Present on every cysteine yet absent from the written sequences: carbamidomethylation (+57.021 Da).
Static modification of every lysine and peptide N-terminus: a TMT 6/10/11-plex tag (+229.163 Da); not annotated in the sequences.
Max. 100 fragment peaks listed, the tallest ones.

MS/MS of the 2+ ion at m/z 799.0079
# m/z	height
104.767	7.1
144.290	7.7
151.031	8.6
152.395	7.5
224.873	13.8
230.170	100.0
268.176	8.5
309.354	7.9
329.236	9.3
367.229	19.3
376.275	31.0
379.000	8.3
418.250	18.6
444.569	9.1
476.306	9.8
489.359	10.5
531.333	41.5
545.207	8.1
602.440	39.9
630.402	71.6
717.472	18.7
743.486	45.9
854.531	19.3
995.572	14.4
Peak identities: 376.28 (y1), 489.36 (y2), 602.44 (y3), 717.47 (y4), 854.53 (y5), 418.25 (b2), 531.33 (b3), 630.40 (b4), 743.49 (b5), 995.57 (b7), 230.17 (whole tag)
Leading candidate: STLVLHDLLK [secure]
Mods: only the fixed ones; Calculated mass: 1596.0016 Da; Explained intensity: 77%; Cleavages seen: 8 of 9; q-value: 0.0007; Order not fixed by the main ion series: S1-T2

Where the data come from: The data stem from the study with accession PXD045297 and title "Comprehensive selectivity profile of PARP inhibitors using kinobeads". The sample was sourced from Homo sapiens. The sample: material: lysate mix of HEK293, K-562, HepG2 cells and placenta; method: kinobeads pull-down, TMT labelled. Proteolytic enzyme: trypsin.